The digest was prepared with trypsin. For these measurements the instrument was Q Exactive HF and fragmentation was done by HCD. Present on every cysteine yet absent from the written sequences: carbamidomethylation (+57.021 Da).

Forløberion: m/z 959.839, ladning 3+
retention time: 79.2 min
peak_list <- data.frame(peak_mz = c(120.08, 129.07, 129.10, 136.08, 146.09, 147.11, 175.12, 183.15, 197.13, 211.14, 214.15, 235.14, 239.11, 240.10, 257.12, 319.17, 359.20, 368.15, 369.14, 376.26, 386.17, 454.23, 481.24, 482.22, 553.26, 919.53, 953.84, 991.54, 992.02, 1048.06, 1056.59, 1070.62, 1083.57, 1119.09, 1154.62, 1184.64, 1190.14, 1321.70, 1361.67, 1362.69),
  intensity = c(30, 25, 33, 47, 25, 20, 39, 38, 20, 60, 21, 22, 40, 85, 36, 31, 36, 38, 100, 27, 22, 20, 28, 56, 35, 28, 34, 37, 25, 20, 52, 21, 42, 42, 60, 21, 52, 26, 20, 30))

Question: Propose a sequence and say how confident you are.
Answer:
1) QQELAAAALYQQLQHQHFLQLVGSR, 0.99

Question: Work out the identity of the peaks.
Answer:
- b3-17, 369.14
- b2-17, 240.10
- y20(2+), 1154.62
- b4-17, 482.22
- y21(2+), 1190.14
- y9, 1056.59
- immonium Y, 136.08
- y19(2+), 1119.09
- y18(2+), 1083.57
- b2-18, 239.11
- y1, 175.12
- b3-18, 368.15
- b2, 257.12
- b5-17, 553.26
- precursor-18(3+), 953.84
- y3, 319.17
- immonium F, 120.08
- y8, 919.53
- b4-18, 481.24
- y11, 1321.70
- b3, 386.17
- y10, 1184.64
- y17(2+), 1048.06

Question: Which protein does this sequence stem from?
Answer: GRB10-interacting GYF protein 1 (Gigyf1, Q99MR1), residues 556 to 580.

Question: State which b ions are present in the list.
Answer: b2 and b3.

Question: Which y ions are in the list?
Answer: y1, y3, y8, y9, y10, y11, y17, y18, y19, y20 and y21.